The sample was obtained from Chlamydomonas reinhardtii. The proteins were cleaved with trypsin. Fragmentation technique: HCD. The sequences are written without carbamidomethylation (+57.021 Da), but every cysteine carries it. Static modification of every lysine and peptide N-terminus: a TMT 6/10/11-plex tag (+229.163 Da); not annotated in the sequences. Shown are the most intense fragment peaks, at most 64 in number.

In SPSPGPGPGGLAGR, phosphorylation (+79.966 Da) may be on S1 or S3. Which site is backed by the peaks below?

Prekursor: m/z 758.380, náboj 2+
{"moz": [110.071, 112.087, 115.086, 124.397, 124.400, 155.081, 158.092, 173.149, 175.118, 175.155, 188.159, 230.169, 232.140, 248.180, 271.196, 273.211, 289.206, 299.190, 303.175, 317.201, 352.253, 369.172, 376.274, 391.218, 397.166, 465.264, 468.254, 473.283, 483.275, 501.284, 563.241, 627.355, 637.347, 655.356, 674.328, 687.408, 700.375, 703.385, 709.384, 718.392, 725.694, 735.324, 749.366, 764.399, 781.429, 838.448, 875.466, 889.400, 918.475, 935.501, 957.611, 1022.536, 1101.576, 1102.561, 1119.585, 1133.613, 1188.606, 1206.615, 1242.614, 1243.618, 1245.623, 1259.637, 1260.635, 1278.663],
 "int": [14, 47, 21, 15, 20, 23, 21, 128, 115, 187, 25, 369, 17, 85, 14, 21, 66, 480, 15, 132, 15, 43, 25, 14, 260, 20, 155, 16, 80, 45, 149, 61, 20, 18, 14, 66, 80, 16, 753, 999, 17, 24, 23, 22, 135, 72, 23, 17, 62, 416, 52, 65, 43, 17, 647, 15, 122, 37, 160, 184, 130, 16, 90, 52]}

S1 carries the modification: S[Phospho]PSPGPGPGGLAGR. The assignment to S1 agrees with b1 at 397.166, y12 at 1022.536 and y13 at 1119.585, while the assignment to S3 does not.

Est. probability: 0.99
Explained peaks: 112.087 (imm. R-NH3), 155.081 (int PG), 158.092 (y1-NH3), 175.118 (y1), 230.169 (cleaved tag), 232.140 (y2), 303.175 (y3), 369.172 (a1), 391.218 (y9++), 397.166 (b1), 468.254 (y11++), 473.283 (y5), 483.275 (b3-H3PO4), 563.241 (b3-H2O), 627.355 (y7), 637.347 (b5-H3PO4), 709.384 (precursor-H3PO4++), 735.324 (b5), 749.366 (precursor-H2O++), 764.399 (y9-NH3), 781.429 (y9), 838.448 (y10), 889.400 (b7), 918.475 (y11-NH3), 935.501 (y11), 1022.536 (y12), 1101.576 (y13-H2O), 1102.561 (y13-NH3), 1119.585 (y13)